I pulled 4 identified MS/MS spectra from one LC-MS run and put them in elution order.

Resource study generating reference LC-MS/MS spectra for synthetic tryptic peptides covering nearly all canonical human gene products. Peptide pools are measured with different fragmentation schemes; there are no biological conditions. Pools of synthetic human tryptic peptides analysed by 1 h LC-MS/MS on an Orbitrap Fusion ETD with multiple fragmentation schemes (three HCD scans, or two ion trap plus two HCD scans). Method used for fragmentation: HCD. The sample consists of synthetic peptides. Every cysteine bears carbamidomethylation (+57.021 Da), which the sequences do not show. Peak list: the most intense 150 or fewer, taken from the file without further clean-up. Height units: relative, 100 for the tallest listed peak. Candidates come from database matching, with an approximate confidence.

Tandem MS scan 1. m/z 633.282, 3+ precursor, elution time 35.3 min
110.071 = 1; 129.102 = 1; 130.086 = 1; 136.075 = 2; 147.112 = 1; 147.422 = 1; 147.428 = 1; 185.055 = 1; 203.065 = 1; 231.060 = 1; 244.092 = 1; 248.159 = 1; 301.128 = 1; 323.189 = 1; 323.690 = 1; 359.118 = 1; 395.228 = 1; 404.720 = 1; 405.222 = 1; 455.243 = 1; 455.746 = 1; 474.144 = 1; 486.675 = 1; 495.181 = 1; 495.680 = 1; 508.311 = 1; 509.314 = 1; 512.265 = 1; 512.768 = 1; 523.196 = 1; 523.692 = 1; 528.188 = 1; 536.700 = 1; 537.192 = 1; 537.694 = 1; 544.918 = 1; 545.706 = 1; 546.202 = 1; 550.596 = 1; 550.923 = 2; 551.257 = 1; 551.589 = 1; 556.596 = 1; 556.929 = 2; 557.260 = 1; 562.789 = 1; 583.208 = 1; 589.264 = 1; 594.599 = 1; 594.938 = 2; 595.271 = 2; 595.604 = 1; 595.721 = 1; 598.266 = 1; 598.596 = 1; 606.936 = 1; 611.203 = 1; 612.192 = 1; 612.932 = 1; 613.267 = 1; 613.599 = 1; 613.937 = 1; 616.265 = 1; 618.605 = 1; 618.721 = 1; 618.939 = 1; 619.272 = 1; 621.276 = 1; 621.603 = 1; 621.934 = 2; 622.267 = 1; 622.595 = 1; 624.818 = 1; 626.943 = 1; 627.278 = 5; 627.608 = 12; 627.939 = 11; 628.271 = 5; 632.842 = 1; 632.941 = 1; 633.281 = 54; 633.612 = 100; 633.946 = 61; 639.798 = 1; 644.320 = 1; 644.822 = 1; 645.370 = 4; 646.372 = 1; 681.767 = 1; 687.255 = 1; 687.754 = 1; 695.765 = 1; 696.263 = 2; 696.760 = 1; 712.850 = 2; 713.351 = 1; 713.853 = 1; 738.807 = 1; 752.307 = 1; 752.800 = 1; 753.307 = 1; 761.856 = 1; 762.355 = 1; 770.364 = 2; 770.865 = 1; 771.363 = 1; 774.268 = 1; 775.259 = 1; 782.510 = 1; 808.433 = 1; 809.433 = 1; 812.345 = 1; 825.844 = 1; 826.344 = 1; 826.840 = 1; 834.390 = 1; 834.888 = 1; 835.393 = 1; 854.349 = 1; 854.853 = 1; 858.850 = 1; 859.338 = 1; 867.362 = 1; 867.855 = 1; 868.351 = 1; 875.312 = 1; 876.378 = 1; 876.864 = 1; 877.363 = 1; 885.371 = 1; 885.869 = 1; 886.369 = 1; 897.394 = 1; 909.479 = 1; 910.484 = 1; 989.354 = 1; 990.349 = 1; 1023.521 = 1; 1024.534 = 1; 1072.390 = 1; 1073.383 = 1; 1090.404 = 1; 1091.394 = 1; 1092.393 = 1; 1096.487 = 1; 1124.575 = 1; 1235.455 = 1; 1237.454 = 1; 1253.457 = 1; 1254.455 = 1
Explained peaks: [(147.112, "y1 +K"), (248.159, "y2 +T"), (395.228, "y3 +F"), (508.311, "y4 +I"), (645.370, "y5 +H"), (323.189, "y5(2+)"), (808.433, "y6 +Y"), (404.720, "y6(2+)"), (909.479, "y7 +T"), (455.243, "y7(2+)"), (1023.521, "y8 +N"), (512.265, "y8(2+)"), (1124.575, "y9 +T"), (562.789, "y9(2+)"), (644.320, "y10(2+) +Y"), (712.850, "y11(2+) +H"), (770.364, "y12(2+) +D"), (834.390, "y13(2+) +Q"), (556.596, "y13(3+)"), (594.938, "y14(3+) +D"), (231.060, "b2 +DD"), (359.118, "b3 +Q"), (474.144, "b4 +D"), (611.203, "b5 +H"), (774.268, "b6 +Y"), (875.312, "b7 +T"), (989.354, "b8 +N"), (495.181, "b8(2+)"), (1090.404, "b9 +T"), (545.706, "b9(2+)"), (1253.457, "b10 +Y"), (695.765, "b11(2+) +H"), (752.307, "b12(2+) +I"), (825.844, "b13(2+) +F"), (129.102, "y1-H2O"), (130.086, "y1-NH3"), (761.856, "y12-NH3(2+)"), (1072.390, "b9-H2O"), (1073.383, "b9-NH3"), (536.700, "b9-H2O(2+)"), (537.192, "b9-NH3(2+)"), (1235.455, "b10-H2O"), (618.721, "b10-NH3(2+)"), (687.255, "b11-NH3(2+)"), (867.362, "b14-H2O(2+)"), (867.855, "b14-NH3(2+)"), (203.065, "a2"), (583.208, "a5"), (627.278, "precursor-H2O(3+)"), (627.608, "precursor-NH3(3+)"), (633.281, "precursor(3+)"), (244.092, "DQ internal"), (301.128, "HY internal"), (110.071, "immonium H"), (136.075, "immonium Y"), (323.690, "y5(2+) isotope"), (405.222, "y6(2+) isotope"), (455.746, "y7(2+) isotope"), (495.680, "b8(2+) isotope"), (509.314, "y4 isotope"), (512.768, "y8(2+) isotope"), (537.694, "b9-NH3(2+) isotope"), (546.202, "b9(2+) isotope"), (556.929, "y13(3+) isotope"), (557.260, "y13(3+) 2nd isotope"), (595.271, "y14(3+) isotope"), (595.604, "y14(3+) 2nd isotope"), (627.939, "precursor-NH3(3+) isotope"), (628.271, "precursor-NH3(3+) 2nd isotope"), (633.612, "precursor(3+) isotope"), (633.946, "precursor(3+) 2nd isotope"), (644.822, "y10(2+) isotope"), (646.372, "y5 isotope"), (687.754, "b11-NH3(2+) isotope"), (696.263, "b11(2+) isotope"), (696.760, "b11(2+) 2nd isotope"), (713.351, "y11(2+) isotope"), (713.853, "y11(2+) 2nd isotope"), (762.355, "y12-NH3(2+) isotope"), (770.865, "y12(2+) isotope"), (771.363, "y12(2+) 2nd isotope"), (809.433, "y6 isotope"), (826.344, "b13(2+) isotope"), (826.840, "b13(2+) 2nd isotope"), (868.351, "b14-NH3(2+) isotope"), (910.484, "y7 isotope"), (1254.455, "b10 isotope")]
Proposed sequence: DDQDHYTNTYHIFTK (prob. 99%)
Modifications: none
Formula: C84H116N22O29
Theoretical neutral mass: 1896.8279 Da
Neutral mass: 1896.824 Da

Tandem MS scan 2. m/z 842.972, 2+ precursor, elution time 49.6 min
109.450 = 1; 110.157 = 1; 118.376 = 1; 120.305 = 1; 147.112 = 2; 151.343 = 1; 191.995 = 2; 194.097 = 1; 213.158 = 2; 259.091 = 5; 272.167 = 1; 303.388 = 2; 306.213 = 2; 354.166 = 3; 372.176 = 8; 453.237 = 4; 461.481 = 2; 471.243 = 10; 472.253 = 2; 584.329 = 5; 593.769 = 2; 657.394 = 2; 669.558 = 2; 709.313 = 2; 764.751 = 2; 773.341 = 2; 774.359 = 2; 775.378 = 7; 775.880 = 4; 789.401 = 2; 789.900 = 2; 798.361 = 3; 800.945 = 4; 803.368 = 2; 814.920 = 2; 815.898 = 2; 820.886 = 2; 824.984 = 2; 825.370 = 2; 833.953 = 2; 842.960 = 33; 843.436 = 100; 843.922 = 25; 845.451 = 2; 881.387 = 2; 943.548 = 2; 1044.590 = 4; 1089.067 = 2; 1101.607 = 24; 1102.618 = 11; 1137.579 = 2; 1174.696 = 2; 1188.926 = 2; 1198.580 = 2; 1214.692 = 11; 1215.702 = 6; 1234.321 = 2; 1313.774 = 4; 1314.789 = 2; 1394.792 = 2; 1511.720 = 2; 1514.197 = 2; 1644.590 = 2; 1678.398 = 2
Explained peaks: [(147.112, "y1 +K"), (943.548, "y8"), (1044.590, "y9 +T"), (1101.607, "y10 +G"), (1214.692, "y11 +I"), (1313.774, "y12 +V"), (657.394, "y12(2+)"), (259.091, "b2 +EE"), (372.176, "b3 +I"), (471.243, "b4 +V"), (584.329, "b5 +I"), (354.166, "b3-H2O"), (453.237, "b4-H2O"), (833.953, "precursor-H2O(2+)"), (213.158, "IV internal"), (1102.618, "y10 isotope"), (1215.702, "y11 isotope")]
Proposed sequence: EEIVIGTEQVIEVVK (prob. 99%)
Modifications: none
Formula: C75H129N17O26
Theoretical neutral mass: 1683.9295 Da
Neutral mass: 1683.929 Da

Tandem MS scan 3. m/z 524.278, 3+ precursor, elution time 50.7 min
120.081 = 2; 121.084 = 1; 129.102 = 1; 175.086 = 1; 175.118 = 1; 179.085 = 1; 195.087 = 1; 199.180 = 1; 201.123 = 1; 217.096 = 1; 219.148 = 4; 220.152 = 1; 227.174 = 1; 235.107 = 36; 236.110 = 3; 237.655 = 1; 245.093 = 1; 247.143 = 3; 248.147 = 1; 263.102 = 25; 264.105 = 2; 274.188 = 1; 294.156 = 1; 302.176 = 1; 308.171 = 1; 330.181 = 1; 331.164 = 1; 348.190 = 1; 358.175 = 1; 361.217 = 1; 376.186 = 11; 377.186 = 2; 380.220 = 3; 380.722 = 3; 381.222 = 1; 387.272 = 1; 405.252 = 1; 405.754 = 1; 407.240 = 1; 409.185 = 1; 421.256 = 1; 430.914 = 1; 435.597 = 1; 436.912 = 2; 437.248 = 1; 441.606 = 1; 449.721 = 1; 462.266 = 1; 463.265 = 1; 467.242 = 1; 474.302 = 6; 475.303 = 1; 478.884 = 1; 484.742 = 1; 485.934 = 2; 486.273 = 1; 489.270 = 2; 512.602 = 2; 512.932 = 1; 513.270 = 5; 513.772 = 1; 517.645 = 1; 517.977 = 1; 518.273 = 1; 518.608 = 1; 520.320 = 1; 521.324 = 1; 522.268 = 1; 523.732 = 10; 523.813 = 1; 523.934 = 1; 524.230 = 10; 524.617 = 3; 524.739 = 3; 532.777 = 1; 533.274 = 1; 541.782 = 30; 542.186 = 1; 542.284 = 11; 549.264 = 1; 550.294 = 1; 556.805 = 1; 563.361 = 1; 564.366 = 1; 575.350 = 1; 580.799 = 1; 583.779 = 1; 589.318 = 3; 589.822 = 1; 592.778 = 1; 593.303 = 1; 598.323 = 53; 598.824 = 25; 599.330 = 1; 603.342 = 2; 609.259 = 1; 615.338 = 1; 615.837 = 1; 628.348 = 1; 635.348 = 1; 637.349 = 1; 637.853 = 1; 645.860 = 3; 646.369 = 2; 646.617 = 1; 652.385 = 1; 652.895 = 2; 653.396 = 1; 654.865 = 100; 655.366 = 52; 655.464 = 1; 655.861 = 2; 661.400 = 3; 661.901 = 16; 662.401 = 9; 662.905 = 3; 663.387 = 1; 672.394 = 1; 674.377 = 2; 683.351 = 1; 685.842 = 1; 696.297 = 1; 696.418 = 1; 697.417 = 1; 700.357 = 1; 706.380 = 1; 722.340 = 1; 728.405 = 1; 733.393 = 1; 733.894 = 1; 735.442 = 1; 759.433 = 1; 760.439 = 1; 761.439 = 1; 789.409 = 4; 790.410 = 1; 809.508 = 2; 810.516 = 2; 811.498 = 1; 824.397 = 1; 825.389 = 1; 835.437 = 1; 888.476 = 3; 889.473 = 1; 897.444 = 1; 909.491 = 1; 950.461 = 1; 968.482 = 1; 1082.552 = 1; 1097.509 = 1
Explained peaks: [(175.118, "y1 +R"), (274.188, "y2 +V"), (387.272, "y3 +L"), (474.302, "y4 +S"), (237.655, "y4(2+)"), (603.342, "y5 +E"), (302.176, "y5(2+)"), (674.377, "y6 +A"), (789.409, "y7 +D"), (888.476, "y8 +V"), (513.270, "y9(2+) +H"), (1082.552, "y10 +G"), (541.782, "y10(2+)"), (598.323, "y11(2+) +L"), (654.865, "y12(2+) +L"), (436.912, "y12(3+)"), (728.405, "y13(2+) +F"), (485.934, "y13(3+)"), (263.102, "b2 +DF"), (376.186, "b3 +L"), (489.270, "b4 +L"), (683.351, "b6 +GH"), (897.444, "b8 +VD"), (968.482, "b9 +A"), (484.742, "b9(2+)"), (549.264, "b10(2+) +E"), (592.778, "b11(2+) +S"), (532.777, "y10-H2O(2+)"), (589.318, "y11-H2O(2+)"), (645.860, "y12-H2O(2+)"), (245.093, "b2-H2O"), (358.175, "b3-H2O"), (583.779, "b11-H2O(2+)"), (235.107, "a2"), (348.190, "a3"), (518.273, "precursor-H2O(3+)"), (195.087, "GH internal"), (199.180, "LL-CO internal"), (201.123, "SL internal"), (227.174, "LL internal"), (294.156, "GHV internal"), (308.171, "LGH internal"), (407.240, "LGHV internal"), (409.185, "GHVD internal"), (421.256, "LLGH internal"), (120.081, "immonium F"), (121.084, "immonium F isotope"), (236.110, "a2 isotope"), (264.105, "b2 isotope"), (377.186, "b3 isotope"), (437.248, "y12(3+) isotope"), (475.303, "y4 isotope"), (486.273, "y13(3+) isotope"), (513.772, "y9(2+) isotope"), (518.608, "precursor-H2O(3+) isotope"), (533.274, "y10-H2O(2+) isotope"), (542.284, "y10(2+) isotope"), (589.822, "y11-H2O(2+) isotope"), (598.824, "y11(2+) isotope"), (599.330, "y11(2+) 2nd isotope"), (655.366, "y12(2+) isotope"), (790.410, "y7 isotope"), (889.473, "y8 isotope")]
Proposed sequence: DFLLGHVDAESLVR (prob. 99%)
Modifications: none
Formula: C70H111N19O22
Theoretical neutral mass: 1569.8151 Da
Neutral mass: 1569.812 Da

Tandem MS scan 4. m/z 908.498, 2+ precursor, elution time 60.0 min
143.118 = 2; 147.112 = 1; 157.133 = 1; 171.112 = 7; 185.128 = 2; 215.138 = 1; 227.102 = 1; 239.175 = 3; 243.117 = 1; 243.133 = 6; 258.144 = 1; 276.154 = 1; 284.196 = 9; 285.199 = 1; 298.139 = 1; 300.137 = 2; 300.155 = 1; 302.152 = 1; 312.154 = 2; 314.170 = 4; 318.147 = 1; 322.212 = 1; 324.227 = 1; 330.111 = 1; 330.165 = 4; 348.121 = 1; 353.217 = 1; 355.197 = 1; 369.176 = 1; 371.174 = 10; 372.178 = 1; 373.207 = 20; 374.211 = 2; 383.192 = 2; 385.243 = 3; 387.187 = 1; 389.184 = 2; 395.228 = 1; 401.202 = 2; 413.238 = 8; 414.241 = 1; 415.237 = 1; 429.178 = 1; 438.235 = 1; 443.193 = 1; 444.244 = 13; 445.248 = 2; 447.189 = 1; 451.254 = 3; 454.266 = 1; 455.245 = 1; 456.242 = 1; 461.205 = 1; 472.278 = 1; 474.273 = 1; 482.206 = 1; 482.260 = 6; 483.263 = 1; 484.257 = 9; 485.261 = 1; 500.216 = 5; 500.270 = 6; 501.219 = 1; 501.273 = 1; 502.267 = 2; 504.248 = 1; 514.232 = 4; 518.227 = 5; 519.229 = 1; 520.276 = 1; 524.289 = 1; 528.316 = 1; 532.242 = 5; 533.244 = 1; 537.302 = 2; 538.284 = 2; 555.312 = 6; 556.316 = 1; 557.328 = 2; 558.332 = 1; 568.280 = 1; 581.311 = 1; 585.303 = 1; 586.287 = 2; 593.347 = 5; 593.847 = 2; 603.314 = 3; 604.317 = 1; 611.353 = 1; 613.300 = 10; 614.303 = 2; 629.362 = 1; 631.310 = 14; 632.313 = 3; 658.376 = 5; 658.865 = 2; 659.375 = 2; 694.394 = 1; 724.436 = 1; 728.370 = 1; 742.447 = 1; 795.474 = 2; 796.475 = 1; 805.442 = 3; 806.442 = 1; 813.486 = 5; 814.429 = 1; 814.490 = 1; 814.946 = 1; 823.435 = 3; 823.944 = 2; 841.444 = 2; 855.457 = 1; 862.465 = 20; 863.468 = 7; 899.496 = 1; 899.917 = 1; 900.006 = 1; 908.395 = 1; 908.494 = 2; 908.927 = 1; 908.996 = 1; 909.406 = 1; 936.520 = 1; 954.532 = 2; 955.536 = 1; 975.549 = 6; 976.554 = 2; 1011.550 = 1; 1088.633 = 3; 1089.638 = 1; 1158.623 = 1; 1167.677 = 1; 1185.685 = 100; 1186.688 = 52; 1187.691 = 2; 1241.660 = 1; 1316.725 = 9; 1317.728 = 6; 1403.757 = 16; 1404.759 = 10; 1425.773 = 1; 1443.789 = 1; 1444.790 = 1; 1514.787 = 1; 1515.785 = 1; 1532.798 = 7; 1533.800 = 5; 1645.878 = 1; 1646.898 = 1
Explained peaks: [(147.112, "y1 +K"), (276.154, "y2 +E"), (373.207, "y3 +P"), (444.244, "y4 +A"), (557.328, "y5 +I"), (658.376, "y6 +T"), (805.442, "y7 +F"), (862.465, "y8 +G"), (975.549, "y9 +L"), (1088.633, "y10 +L"), (1185.685, "y11 +P"), (593.347, "y11(2+)"), (1316.725, "y12 +M"), (658.865, "y12(2+)"), (1403.757, "y13 +S"), (1532.798, "y14 +E"), (1645.878, "y15 +L"), (171.112, "b2 +VA"), (284.196, "b3 +L"), (413.238, "b4 +E"), (500.270, "b5 +S"), (631.310, "b6 +M"), (841.444, "b8 +PL"), (954.532, "b9 +L"), (1011.550, "b10 +G"), (1158.623, "b11 +F"), (1443.789, "b14 +TIA"), (258.144, "y2-H2O"), (355.197, "y3-H2O"), (1167.677, "y11-H2O"), (1514.787, "y14-H2O"), (395.228, "b4-H2O"), (482.260, "b5-H2O"), (613.300, "b6-H2O"), (936.520, "b9-H2O"), (1241.660, "b12-H2O"), (1425.773, "b14-H2O"), (143.118, "a2"), (385.243, "a4"), (472.278, "a5"), (603.314, "a6"), (899.496, "precursor-H2O(2+)"), (908.494, "precursor(2+)"), (157.133, "AL-CO internal"), (185.128, "AL internal"), (215.138, "TI internal"), (227.102, "PE internal"), (243.133, "LE internal"), (298.139, "APE internal"), (312.154, "LES-H2O internal"), (314.170, "ALE internal"), (324.227, "PLL internal"), (330.111, "ESM-H2O internal"), (330.165, "LES internal"), (348.121, "ESM internal"), (401.202, "ALES internal"), (461.205, "LESM internal"), (528.316, "PLLGF internal"), (629.362, "PLLGFT internal"), (285.199, "b3 isotope"), (374.211, "y3 isotope"), (414.241, "b4 isotope"), (445.248, "y4 isotope"), (483.263, "b5-H2O isotope"), (501.273, "b5 isotope"), (558.332, "y5 isotope"), (593.847, "y11(2+) isotope"), (604.317, "a6 isotope"), (614.303, "b6-H2O isotope"), (632.313, "b6 isotope"), (659.375, "y6 isotope"), (806.442, "y7 isotope"), (863.468, "y8 isotope"), (908.996, "precursor(2+) isotope"), (955.536, "b9 isotope"), (976.554, "y9 isotope"), (1089.638, "y10 isotope"), (1186.688, "y11 isotope"), (1187.691, "y11 2nd isotope"), (1317.728, "y12 isotope"), (1404.759, "y13 isotope"), (1444.790, "b14 isotope"), (1515.785, "y14-H2O isotope"), (1533.800, "y14 isotope")]
Proposed sequence: VALESMPLLGFTIAPEK (prob. 99%)
Modifications: none
Formula: C84H138N18O24S
Theoretical neutral mass: 1814.9852 Da
Neutral mass: 1814.981 Da